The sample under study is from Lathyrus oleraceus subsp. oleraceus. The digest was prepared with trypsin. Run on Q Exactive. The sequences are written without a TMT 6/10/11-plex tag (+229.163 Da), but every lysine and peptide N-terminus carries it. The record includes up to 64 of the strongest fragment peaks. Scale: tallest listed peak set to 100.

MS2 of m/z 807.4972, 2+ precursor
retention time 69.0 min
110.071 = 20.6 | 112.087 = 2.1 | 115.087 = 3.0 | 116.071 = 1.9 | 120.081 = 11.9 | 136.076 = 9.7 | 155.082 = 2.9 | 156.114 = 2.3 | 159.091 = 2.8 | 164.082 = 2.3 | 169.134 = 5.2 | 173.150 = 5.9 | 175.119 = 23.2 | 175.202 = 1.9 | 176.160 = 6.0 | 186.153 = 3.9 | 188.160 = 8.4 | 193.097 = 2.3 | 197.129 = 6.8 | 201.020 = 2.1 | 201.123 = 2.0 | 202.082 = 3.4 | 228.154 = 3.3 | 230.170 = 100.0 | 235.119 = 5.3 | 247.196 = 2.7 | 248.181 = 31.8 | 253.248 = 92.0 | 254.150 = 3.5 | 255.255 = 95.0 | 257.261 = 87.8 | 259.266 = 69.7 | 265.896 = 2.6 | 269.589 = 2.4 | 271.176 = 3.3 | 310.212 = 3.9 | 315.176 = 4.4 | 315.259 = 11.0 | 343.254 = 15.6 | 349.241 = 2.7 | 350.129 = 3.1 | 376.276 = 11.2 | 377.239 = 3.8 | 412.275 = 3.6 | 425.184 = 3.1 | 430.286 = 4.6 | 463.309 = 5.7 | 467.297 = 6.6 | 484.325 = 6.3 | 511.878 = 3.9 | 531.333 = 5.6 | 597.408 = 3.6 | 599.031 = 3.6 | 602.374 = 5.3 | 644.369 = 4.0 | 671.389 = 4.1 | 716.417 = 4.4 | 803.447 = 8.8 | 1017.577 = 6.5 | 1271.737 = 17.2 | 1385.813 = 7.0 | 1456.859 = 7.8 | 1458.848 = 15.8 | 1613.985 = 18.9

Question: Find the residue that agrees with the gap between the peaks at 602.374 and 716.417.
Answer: The residue matching the gap of 114.043 is asparagine (N), residue mass 114.043.

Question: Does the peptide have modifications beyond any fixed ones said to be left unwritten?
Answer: No modifications to list.

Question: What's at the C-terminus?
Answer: It is arginine (R).

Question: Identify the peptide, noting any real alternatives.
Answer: ISTANSLTLPVLR
Estimated probability: 99%

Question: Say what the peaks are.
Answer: 112.087 -> imm R-NH3, 175.119 -> y1, 230.170 -> tag ion, 271.176 -> y2-NH3, 315.259 -> a1, 343.254 -> b1, 412.275 -> b2-H2O, 430.286 -> b2, 467.297 -> y4-NH3, 484.325 -> y4, 531.333 -> b3, 597.408 -> y5, 602.374 -> b4, 716.417 -> b5, 803.447 -> b6, 1017.577 -> b8, 1271.737 -> y12, 1613.985 -> prec

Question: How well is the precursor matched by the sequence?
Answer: Using the theoretical m/z of 807.4930, one obtains an error of +5.2 ppm.

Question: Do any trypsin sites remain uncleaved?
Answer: No missed cleavages.